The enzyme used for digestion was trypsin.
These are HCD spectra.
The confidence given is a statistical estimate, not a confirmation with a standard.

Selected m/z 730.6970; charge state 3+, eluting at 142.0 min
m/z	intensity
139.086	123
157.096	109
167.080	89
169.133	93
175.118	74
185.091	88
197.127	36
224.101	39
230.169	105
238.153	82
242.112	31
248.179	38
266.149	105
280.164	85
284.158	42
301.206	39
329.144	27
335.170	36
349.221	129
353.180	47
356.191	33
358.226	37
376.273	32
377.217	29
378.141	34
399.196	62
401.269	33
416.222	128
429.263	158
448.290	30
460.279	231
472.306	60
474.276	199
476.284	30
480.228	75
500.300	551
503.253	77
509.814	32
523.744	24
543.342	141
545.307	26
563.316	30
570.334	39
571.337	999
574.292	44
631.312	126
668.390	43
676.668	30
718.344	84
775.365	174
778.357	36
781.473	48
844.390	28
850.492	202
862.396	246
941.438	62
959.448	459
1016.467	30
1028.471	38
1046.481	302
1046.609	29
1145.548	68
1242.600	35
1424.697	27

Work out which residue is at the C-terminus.
Arginine (R)

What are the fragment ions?
  175.118 y1
  416.222 y4
  503.253 y5
  574.292 y6
  631.312 y7
  718.344 y8
  775.365 y9
  862.396 y10
  959.448 y11
  480.228 y11++
  1046.481 y12
  523.744 y12++
  1145.548 y13
  1242.600 y14
  301.206 b1
  358.226 b2
  429.263 b3
  500.300 b4
  571.337 b5
  668.390 b6
  781.473 b7
  399.196 y4-NH3
  844.390 y10-H2O
  941.438 y11-H2O
  1028.471 y12-H2O
  1424.697 y16-H3PO4
  850.492 b8-H3PO4
  1046.609 b10-H3PO4
  401.269 a3
  472.306 a4
  543.342 a5
  157.096 int SP-CO
  167.080 int SP-H2O
  169.133 int PV-CO
  185.091 int SP
  197.127 int PV
  224.101 int PSG-H2O
  242.112 int PSG
  266.149 int PVS-H2O
  284.158 int PVS
  329.144 int SPSG
  378.141 int PLS[Phospho]
  230.169 intact tag

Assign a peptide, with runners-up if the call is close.
[TMT6plex]-AGAAAPLS[Phospho]PVSPSGSGASPSGR
Reliability: firm, 99%

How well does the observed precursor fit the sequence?
Expected m/z 730.6966; deviation +0.5 ppm.